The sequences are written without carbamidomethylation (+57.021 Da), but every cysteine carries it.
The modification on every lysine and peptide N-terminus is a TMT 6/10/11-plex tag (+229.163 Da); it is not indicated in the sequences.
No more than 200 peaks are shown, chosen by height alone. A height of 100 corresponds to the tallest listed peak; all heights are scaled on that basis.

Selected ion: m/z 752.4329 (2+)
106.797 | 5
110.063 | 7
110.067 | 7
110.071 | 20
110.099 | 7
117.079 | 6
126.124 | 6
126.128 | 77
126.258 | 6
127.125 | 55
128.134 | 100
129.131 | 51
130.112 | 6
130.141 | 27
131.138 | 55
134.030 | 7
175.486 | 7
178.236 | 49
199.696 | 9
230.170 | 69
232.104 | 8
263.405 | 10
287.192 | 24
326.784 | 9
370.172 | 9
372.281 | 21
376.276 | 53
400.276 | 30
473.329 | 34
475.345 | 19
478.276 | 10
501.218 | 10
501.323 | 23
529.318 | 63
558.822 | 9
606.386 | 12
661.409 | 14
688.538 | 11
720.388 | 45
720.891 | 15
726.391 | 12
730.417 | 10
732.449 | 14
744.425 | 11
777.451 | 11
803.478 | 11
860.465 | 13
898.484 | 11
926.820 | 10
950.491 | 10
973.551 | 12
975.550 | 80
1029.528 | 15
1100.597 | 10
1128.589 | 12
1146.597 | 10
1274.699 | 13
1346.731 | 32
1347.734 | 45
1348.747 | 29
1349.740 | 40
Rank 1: GIEPTGNMVK, firm, 99%
Mods: only the fixed ones; Elemental formula: C60[13C]8H116N14[15N]2O19S; Precursor error: -1.3 ppm; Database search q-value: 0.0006; Measured neutral mass: 1502.851 Da
Ions assigned: 376.276 [y1+ +K], 475.345 [y2+ +V], 606.386 [y3+ +M], 777.451 [y5+ +GN], 975.550 [y7+ +PT], 287.192 [b1+ +G], 400.276 [b2+ +I], 529.318 [b3+ +E], 898.484 [b7+], 1029.528 [b8+ +M], 1128.589 [b9+ +V], 372.281 [a2+], 501.323 [a3+], 1100.597 [a9+], 370.172 [int. PTGN], 230.170 [intact tag], 126.124 [tag reporter], 126.128 [tag reporter], 127.125 [tag reporter], 128.134 [tag reporter], 129.131 [tag reporter], 130.141 [tag reporter], 131.138 [tag reporter]

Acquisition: The sample comes from Felis catus. The sample: material: kidney medulla. Protein cleavage by trypsin. The instrument in this experiment was Orbitrap Fusion Lumos.